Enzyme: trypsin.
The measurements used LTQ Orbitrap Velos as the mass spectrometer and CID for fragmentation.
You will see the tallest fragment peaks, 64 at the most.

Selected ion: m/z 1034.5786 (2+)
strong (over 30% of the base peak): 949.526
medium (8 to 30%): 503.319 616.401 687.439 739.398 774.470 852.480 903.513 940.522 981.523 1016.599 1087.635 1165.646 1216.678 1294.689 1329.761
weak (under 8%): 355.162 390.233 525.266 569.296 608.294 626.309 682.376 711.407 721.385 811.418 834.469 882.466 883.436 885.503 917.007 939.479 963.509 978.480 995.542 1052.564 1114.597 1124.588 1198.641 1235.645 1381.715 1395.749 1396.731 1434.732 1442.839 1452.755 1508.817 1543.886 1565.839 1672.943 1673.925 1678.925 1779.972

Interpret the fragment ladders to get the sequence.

Precursor m/z 1034.5786 at 2+ works out to 2067.143 Da neutral mass.

y series (read from the C-terminus; start 19.018, water plus a proton):
y? 390.233: +371.215 = a gap, not read here
y? 503.319: +113.086 = L/I
y? 616.401: +113.082 = L/I
y? 687.439: +71.038 = A
y? 774.470: +87.031 = S
y? 903.513: +129.043 = tentatively E
y? 1016.599: +113.086 = L/I
y? 1087.635: +71.036 = A
y? 1216.678: +129.043 = E
y? 1329.761: +113.083 = L/I
y? 1442.839: +113.078 = L/I
y? 1543.886: +101.047 = T
y? 1672.943: +129.057 = E
From the last y ion up to MH+: 395.21 = a gap, not read here

Start at 1.007 (a proton) and follow the b series from the N-terminus:
b? 525.266: +524.259 = a gap, not read here
b? 626.309: +101.043 = T
b? 739.398: +113.089 = L/I
b? 852.480: +113.082 = L/I
b? 981.523: +129.043 = E
b? 1052.564: +71.041 = A
b? 1165.646: +113.082 = L/I
b? 1294.689: +129.043 = tentatively E
b? 1381.715: +87.026 = S
b? 1452.755: +71.040 = A
b? 1565.839: +113.084 = L/I
b? 1678.925: +113.086 = L/I
b? 1779.972: +101.047 = T
Subtract the last b ion from the whole peptide (MH+, less water): 270.17 = a gap, not read here

The steps fix [395.21 Da]ETLLEAL[129.043 Da]SALLT[270.17 Da], where a mass stands for residues that they leave open. I and L are not distinguished.

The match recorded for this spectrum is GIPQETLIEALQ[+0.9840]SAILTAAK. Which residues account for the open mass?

Gap 395.21 -> GIPQ (395.217)
Gap 129.043 -> Q[+0.9840] (129.043)
Gap 270.17 -> AAK (270.169)
The peptide's calculated mass is 2067.146 Da.

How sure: near certain, 99%
Annotated peaks: 355.162 (internal PQE), 390.233 (y4), 503.319 (y5), 525.266 (b5), 569.296 (internal PQETL), 616.401 (y6), 626.309 (b6), 682.376 (internal PQETLI), 687.439 (y7), 711.407 (a7), 721.385 (b7-H2O), 739.398 (b7), 774.470 (y8), 834.469 (b8-H2O), 852.480 (b8), 885.503 (y9-H2O), 903.513 (y9), 940.522 (y18-H2O^2+), 949.526 (y18^2+), 963.509 (b9-H2O), 981.523 (b9), 1016.599 (y10), 1052.564 (b10), 1087.635 (y11), 1165.646 (b11), 1216.678 (y12), 1294.689 (b12), 1329.761 (y13), 1381.715 (b13), 1442.839 (y14), 1452.755 (b14), 1543.886 (y15), 1565.839 (b15), 1672.943 (y16), 1678.925 (b16), 1779.972 (b17)